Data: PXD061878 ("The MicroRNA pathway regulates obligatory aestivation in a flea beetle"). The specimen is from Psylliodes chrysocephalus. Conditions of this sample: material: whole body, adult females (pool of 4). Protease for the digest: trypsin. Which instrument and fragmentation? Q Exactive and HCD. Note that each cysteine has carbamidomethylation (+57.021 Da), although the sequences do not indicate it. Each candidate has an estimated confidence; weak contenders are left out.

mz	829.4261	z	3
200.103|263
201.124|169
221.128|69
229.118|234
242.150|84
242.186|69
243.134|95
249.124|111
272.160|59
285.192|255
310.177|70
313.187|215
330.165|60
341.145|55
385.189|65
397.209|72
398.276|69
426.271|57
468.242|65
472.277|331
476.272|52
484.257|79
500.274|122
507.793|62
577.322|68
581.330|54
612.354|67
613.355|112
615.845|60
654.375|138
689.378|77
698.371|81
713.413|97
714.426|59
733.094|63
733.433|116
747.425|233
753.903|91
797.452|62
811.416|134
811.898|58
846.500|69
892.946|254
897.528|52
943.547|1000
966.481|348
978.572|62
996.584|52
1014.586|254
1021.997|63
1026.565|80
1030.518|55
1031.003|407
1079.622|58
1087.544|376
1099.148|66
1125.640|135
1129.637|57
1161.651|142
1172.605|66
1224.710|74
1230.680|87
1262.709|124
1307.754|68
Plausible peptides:
1. AAGLLEFYN[Deamidated]EFPERPAVIASYK (near certain)
PTMs: deamidation on N9; Elemental formula: C117H172N26O34; Monoisotopic mass: 2485.2529 Da; Share of listed intensity explained: 39%; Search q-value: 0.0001; Protein: Deltamethrin resistance protein prag01 domain-containing protein (PSYICH_LOCUS4115, A0A9P0CMH2); Location: 75-96; Taxon: Psylliodes chrysocephalus; Stretches of unproven order: P12-V17, Y21-K22
Peak labels: 200.103 [b3]; 242.150 [internal AGL]; 272.160 [internal IAS]; 285.192 [a4]; 310.177 [y2]; 313.187 [b4]; 397.209 [y3]; 398.276 [a5]; 426.271 [b5]; 468.242 [y4]; 581.330 [y5]; 615.845 [y11++]; 689.378 [y12++]; 753.903 [y13++]; 811.416 [y14++]; 892.946 [y15++]; 966.481 [y16++]; 1021.997 [y17-H2O++]; 1031.003 [y17++]; 1087.544 [y18++]; 1172.605 [y20++]; 1230.680 [y11]